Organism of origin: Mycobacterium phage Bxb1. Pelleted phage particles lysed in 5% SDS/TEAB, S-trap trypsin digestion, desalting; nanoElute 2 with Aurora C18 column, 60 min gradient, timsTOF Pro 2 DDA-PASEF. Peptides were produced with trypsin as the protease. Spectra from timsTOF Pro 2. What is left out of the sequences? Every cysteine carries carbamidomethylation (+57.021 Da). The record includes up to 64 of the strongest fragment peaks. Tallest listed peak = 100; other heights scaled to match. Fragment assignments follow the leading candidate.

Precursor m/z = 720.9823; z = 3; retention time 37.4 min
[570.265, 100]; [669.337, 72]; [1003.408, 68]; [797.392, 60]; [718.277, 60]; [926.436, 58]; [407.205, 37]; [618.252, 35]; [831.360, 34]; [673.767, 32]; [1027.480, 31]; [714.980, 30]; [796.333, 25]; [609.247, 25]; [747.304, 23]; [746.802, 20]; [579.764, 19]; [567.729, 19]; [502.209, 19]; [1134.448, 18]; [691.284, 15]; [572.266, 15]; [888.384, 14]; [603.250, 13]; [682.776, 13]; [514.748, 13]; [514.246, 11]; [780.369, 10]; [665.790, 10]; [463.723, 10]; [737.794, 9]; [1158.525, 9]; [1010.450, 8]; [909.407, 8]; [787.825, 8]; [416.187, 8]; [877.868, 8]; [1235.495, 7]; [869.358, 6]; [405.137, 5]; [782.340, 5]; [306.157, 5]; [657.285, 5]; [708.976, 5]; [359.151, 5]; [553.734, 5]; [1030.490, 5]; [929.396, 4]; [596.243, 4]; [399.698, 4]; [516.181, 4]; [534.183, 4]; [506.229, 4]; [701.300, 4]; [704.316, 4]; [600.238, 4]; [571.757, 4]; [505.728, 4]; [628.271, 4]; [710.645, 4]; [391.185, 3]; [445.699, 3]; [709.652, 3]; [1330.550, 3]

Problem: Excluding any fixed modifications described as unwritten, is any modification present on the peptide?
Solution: No modifications to list.

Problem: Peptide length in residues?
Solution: It contains 18 residues.

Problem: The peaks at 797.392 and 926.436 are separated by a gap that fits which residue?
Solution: Subtraction gives 129.044, which matches the residue mass of glutamate (E) (129.043).

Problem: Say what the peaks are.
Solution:
306.157 y2 +MR
407.205 y3 +T
570.265 y4 +Y
669.337 y5 +V
797.392 y6 +Q
926.436 y7 +E
463.723 y7 2+
1027.480 y8 +T
514.246 y8 2+
1158.525 y9 +M
579.764 y9 2+
665.790 y11 2+ +GD
603.250 b5
718.277 b6 +D
831.360 b7 +I
416.187 b7 2+
888.384 b8 +G
1003.408 b9 +D
502.209 b9 2+
1134.448 b10 +M
567.729 b10 2+
1235.495 b11 +T
618.252 b11 2+
682.776 b12 2+ +E
746.802 b13 2+ +Q
796.333 b14 2+ +V
877.868 b15 2+ +Y
780.369 y6-NH3
909.407 y7-NH3
1010.450 y8-NH3
505.728 y8-NH3 2+
628.271 y10-H2O 2+
609.247 b11-H2O 2+
673.767 b12-H2O 2+
737.794 b13-H2O 2+
787.825 b14-NH3 2+
869.358 b15-NH3 2+
714.980 precursor-H2O 3+
359.151 internal TEQ
506.229 y8-NH3 2+ M+1
514.748 y8 2+ M+1
747.304 b13 2+ M+1

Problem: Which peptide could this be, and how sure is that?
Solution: RAEMDDIGDMTEQVYTMR (prob. 0.99)

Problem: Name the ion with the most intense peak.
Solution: The peak at m/z 570.265 is assigned to y4, which represents the last 4 residues (YTMR), charge 1+.